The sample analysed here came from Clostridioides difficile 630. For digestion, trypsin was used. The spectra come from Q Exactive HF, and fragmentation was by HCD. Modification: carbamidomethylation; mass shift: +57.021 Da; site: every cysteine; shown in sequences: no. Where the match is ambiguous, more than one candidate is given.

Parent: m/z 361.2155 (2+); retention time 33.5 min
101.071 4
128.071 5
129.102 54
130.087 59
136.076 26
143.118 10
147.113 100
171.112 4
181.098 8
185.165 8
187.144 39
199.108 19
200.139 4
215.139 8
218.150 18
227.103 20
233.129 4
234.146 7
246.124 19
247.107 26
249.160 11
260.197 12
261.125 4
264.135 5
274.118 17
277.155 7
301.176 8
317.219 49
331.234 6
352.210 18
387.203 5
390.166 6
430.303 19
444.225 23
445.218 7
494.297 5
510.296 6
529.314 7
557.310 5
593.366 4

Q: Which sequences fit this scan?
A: AGYGIIK
Estimated probability: 0.95

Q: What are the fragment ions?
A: 101.071 -> a2; 129.102 -> y1-H2O; 130.087 -> y1-NH3; 136.076 -> imm(Y); 143.118 -> internal-GI-CO; 147.113 -> y1; 171.112 -> internal-GI; 260.197 -> y2; 264.135 -> a3; 274.118 -> b3-H2O; 352.210 -> prec-H2O^2+; 430.303 -> y4; 444.225 -> b5-H2O; 557.310 -> b6-H2O; 593.366 -> y5